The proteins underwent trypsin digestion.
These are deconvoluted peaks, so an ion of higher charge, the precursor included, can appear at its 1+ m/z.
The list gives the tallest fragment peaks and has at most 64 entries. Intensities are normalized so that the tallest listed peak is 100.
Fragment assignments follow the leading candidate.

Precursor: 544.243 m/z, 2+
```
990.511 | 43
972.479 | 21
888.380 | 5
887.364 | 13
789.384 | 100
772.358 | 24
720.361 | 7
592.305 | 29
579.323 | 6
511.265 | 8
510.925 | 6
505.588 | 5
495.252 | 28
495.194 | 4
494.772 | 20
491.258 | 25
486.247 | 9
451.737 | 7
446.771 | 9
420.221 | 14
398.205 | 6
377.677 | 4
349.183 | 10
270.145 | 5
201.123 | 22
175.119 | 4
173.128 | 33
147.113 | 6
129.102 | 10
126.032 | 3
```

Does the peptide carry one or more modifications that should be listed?
Yes, it bears phosphorylation on S3.

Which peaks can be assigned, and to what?
| m/z | ion |
|---|---|
| 173.128 | a2 |
| 175.119 | y1 |
| 201.123 | b2 |
| 270.145 | b3-H3PO4 |
| 349.183 | y3 |
| 398.205 | b4-H3PO4 |
| 420.221 | y4 |
| 451.737 | y9-H3PO4(2+) |
| 491.258 | y5 |
| 495.252 | p-H3PO4(2+) |
| 592.305 | y6 |
| 720.361 | y7 |
| 789.384 | y8-H3PO4 |
| 887.364 | y8 |

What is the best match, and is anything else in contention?
1. SLS[Phospho]QTAASSR, confident, 99%

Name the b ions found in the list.
b2.